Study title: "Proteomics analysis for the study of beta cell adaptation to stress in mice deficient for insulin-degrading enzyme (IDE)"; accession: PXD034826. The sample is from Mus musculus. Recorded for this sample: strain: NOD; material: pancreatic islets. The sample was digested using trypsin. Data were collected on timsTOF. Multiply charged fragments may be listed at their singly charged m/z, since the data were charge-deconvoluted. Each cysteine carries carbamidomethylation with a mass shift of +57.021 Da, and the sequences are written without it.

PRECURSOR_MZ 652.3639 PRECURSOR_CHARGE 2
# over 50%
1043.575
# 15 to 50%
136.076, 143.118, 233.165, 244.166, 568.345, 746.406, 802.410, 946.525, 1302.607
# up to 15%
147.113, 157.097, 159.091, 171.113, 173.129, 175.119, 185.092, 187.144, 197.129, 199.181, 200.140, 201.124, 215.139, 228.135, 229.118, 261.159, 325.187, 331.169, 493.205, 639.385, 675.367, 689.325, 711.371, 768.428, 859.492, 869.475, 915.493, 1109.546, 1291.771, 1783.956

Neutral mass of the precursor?
Computed: 1302.713 Da. Method: (m/z − 1.00728) × 2.

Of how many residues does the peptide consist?
It has 12 residues.

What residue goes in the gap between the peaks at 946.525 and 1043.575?
Measured gap 97.050 versus residue mass 97.053: a match to proline (P).

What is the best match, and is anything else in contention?
1) FLPSLAQSALEK (prob. 99%)

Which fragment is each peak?
147.113 y1; 233.165 a2; 261.159 b2; 675.367 y6; 746.406 y7; 859.492 y8; 915.493 b9; 946.525 y9; 1043.575 y10

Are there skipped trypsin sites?
No missed cleavages.

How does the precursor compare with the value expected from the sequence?
Error -3.9 ppm vs. calculated m/z 652.3665.

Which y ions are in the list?
y1, y6, y7, y8, y9 and y10.